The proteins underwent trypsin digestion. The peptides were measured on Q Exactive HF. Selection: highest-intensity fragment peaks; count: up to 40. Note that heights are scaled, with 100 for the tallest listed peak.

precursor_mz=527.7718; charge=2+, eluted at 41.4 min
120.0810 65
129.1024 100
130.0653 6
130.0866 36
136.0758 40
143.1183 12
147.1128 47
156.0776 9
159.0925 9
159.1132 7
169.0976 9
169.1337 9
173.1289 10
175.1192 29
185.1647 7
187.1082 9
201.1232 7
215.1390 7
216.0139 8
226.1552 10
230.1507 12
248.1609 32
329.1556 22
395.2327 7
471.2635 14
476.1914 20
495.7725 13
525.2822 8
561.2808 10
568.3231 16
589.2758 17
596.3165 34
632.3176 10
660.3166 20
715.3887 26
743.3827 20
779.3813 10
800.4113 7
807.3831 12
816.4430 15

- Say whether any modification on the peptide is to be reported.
  Yes, it bears oxidation on M4.

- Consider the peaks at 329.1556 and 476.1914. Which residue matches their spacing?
  Observed 147.0358, residue mass 147.0354, matched to methionine (M) with oxidation.

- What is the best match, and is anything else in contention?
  {"RGDM(+15.99)IAFTK": "99%"}

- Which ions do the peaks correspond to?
  147.1128	y1
248.1609	y2
395.2327	y3
329.1556	b3
476.1914	b4
589.2758	b5
660.3166	b6
807.3831	b7
129.1024	y1-H2O
130.0866	y1-NH3
230.1507	y2-H2O
525.2822	b5-CH4SO
596.3165	b6-CH4SO
743.3827	b7-CH4SO
561.2808	a5
632.3176	a6
495.7725	parent-CH4SO(2+)
120.0810	imm(F)